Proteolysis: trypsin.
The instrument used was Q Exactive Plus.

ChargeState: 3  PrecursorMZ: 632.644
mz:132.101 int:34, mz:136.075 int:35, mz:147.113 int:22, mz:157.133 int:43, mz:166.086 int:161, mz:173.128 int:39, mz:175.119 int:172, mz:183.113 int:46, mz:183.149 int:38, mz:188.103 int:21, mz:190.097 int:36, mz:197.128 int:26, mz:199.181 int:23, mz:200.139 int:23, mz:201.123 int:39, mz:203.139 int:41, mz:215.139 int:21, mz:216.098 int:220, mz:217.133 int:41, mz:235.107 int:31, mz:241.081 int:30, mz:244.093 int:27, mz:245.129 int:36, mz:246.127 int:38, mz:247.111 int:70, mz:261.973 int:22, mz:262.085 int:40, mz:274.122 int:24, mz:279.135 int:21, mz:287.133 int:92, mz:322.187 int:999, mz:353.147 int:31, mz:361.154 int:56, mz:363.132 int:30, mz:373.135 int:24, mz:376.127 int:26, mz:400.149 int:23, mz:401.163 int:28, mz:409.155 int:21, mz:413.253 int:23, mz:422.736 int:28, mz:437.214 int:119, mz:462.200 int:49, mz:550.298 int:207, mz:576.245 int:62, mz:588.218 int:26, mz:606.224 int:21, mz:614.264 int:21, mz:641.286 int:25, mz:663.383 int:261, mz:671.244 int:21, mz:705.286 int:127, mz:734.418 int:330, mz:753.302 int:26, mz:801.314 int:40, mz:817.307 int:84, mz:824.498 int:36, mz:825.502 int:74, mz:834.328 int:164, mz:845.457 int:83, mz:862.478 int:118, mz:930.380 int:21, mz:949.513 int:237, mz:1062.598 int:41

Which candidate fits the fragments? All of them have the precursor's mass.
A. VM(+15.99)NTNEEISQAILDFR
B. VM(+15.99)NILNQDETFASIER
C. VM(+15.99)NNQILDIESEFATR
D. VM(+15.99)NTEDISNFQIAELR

Choice A (VM(+15.99)NTNEEISQAILDFR). Looking at matched b and y ions, we get 15 for A, 3 for B, 3 for C and 4 for D.

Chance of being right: 99%
Fragment assignments:
int(IS-CO)	173.128
y(1)+	175.119
b(2)-CH4SO+	183.113
int(NT-CO)	188.103
int(IS)	201.123
int(NT)	216.098
int(NE)	244.093
b(2)+	247.111
int(M(+15.99)N)	262.085
int(SQA)	287.133
y(2)+	322.187
b(3)+	361.154
int(M(+15.99)NT)	363.132
int(NEE)	373.135
y(7)-H2O++	422.736
y(3)+	437.214
b(4)+	462.200
y(4)+	550.298
b(5)+	576.245
b(6)-CH4SO+	641.286
y(5)+	663.383
b(6)+	705.286
y(6)+	734.418
b(7)-NH3+	817.307
b(7)+	834.328
y(7)-NH3+	845.457
y(7)+	862.478
b(8)-NH3+	930.380
y(8)+	949.513
y(9)+	1062.598